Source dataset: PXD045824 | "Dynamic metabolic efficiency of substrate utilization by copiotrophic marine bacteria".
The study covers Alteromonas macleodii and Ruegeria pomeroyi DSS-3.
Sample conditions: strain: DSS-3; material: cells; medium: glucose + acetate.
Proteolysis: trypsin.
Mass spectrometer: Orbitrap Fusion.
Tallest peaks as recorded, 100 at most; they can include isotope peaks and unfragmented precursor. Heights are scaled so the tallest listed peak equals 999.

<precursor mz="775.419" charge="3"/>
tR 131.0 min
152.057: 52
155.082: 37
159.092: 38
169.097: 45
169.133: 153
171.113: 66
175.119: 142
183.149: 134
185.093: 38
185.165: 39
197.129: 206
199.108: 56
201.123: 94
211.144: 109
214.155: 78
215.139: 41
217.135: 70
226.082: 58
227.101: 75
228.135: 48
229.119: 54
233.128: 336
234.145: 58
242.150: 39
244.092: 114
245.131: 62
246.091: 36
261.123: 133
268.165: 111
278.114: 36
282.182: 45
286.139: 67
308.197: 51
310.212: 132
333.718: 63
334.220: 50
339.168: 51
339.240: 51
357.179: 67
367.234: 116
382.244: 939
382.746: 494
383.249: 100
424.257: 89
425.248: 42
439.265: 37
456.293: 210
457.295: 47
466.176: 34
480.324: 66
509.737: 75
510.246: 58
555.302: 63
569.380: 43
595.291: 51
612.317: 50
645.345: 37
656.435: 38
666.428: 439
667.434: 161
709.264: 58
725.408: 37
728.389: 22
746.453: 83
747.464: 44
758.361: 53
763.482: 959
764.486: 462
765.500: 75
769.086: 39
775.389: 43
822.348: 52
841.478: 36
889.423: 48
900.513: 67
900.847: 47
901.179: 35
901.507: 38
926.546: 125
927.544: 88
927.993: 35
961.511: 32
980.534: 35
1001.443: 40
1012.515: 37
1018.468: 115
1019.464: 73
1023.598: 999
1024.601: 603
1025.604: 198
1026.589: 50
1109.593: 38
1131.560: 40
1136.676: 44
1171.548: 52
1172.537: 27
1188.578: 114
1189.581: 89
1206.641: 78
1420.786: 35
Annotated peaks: 169.10: internal PA | 169.13: internal PV-CO | 171.11: b2 | 175.12: y1 | 183.15: internal LP-CO | 197.13: internal PV | 211.14: internal LP | 226.08: internal NE-H2O | 228.14: internal IN | 233.13: internal PY-CO | 244.09: internal NE | 246.09: internal NM | 261.12: internal PY | 268.17: b3 | 278.11: internal YN | 282.18: internal LPA | 308.20: internal PPL | 310.21: internal LPV | 333.72: y6 2+ | 334.22: y6 2+ iso1 | 339.17: internal NEL-H2O | 339.24: a4 | 357.18: internal NEL | 367.23: b4 | 382.24: y7 2+ | 382.75: y7 2+ iso1 | 383.25: y7 2+ iso2 | 424.26: internal PVIN | 439.27: y4-NH3 | 456.29: y4 | 457.30: y4 iso1 | 466.18: internal NMGY | 569.38: y5 | 612.32: internal PVINMG | 666.43: y6 | 667.43: y6 iso1 | 725.41: b7 | 746.45: y7-NH3 | 763.48: y7 | 764.49: y7 iso1 | 926.55: y8 | 927.54: y8 iso1 | 1023.60: y9 | 1024.60: y9 iso1 | 1025.60: y9 iso2 | 1136.68: y10 | 1171.55: b11-NH3 | 1188.58: b11 | 1189.58: b11 iso1
Peptide: GLPVINMGYNELPYPPLPAIR
Probability correct: 99%
Close rivals: none
Share of listed intensity explained: 77%
Backbone bonds with an ion: 12 of 20
Protein's organism: Ruegeria pomeroyi
Order taken from the database: G1-L2, I5-M7, G8-E11, P18-I20